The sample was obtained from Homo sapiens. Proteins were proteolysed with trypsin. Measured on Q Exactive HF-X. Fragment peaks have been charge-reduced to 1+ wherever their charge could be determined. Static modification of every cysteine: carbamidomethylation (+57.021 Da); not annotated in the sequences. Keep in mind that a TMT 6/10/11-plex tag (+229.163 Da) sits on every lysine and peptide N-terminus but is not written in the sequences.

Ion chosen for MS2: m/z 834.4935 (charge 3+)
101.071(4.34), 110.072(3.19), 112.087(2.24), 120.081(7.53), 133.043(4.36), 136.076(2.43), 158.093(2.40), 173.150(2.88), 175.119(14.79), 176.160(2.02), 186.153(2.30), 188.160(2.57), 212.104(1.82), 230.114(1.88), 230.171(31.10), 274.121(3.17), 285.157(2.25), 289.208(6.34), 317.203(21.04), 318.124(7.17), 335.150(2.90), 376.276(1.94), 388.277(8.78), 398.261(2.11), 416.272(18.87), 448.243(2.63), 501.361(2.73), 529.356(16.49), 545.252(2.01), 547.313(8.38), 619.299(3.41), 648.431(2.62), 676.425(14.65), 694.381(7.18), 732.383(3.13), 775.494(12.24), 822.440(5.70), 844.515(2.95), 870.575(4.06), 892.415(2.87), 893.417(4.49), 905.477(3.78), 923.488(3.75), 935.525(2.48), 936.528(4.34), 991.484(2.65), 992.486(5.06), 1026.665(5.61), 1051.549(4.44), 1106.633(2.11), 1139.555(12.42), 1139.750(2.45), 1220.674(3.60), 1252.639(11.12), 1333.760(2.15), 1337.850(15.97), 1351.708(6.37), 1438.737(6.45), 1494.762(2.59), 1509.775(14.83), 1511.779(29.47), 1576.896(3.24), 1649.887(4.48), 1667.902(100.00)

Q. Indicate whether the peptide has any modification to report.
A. Negative.

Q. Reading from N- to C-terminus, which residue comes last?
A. Arginine, i.e. R.

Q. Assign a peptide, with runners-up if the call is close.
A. MSVFQTQLPTLGVGALKPR
Certainty: firm, 99%
Alternative assignments: none close

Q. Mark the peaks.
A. 101.071 Imm-Q | 112.087 Imm-R-NH3 | 120.081 Imm-F | 158.093 y1-NH3 | 175.119 y1 | 230.171 tag ion | 448.243 b2 | 547.313 b3 | 694.381 b4 | 822.440 b5 | 870.575 y6 | 905.477 b6-H2O | 923.488 b6 | 1026.665 y8 | 1051.549 b7 | 1139.750 y9 | 1337.850 y11

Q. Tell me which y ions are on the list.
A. y1, y6, y8, y9 and y11.

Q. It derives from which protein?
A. Protein transport protein Sec24A (SEC24A, O95486), residues 634 to 652.